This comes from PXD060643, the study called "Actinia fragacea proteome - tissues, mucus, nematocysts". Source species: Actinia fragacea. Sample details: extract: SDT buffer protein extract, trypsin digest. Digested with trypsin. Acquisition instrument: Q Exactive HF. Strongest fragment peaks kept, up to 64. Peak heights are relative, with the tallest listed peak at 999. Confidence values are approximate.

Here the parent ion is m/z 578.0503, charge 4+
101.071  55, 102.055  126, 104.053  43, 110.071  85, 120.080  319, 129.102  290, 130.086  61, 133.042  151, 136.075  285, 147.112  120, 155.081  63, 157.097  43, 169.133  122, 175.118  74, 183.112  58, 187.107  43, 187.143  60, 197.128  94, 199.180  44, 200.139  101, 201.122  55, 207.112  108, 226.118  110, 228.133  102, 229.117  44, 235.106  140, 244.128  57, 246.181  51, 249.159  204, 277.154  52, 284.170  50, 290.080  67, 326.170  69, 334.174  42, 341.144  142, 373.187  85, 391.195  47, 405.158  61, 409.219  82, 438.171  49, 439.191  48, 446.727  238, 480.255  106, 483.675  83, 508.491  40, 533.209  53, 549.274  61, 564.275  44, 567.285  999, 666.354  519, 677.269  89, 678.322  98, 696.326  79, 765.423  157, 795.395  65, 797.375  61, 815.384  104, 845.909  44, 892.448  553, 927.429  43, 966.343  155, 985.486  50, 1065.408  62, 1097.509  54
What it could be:
1. LNEKDNTLGVSFVPVEPGEHK [secure, 99%]
Modified residues: none | Formula: C102H161N27O34 | Calculated mass: 2308.1699 Da | Intensity explained: 59% | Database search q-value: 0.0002 | Protein: Filamin-A-like (LOC116305872, A0A6P8IWE9) | Position in protein: 2114-2134 | Neutral mass: 2308.172 Da | Stretches of unproven order: L1-N2, E3-T7, L8-G9, V10-V13, P17-G18
Interpreted peaks:
102.06 → E immonium
110.07 → H immonium
120.08 → F immonium
129.10 → y1-H2O
130.09 → y1-NH3
147.11 → y1
155.08 → int PG
157.10 → int GV
169.13 → int VP-CO
187.11 → int VS
197.13 → int VP
200.14 → a2
201.12 → int VE-CO
207.11 → y3++
228.13 → b2
229.12 → int VE
235.11 → int SF
244.13 → int KD
284.17 → y2
326.17 → int PVE
334.17 → int VSF
391.20 → int GVSF
446.73 → y8++
549.27 → y5-H2O
567.29 → y5
678.32 → y6-H2O
696.33 → y6
795.40 → y7
797.38 → b7-H2O
815.38 → b7
892.45 → y8
985.49 → b9
Further peaks fit a co-eluting peptide: C(+57.02)KDC(+57.02)LC(+57.02)EVVSAYAR, 3+, precursor 577.59. Ions: y1 175.12, y3 409.22, y4 480.26, y6 666.35, b5 677.27, y7 765.42, b7 966.34, b8 1065.41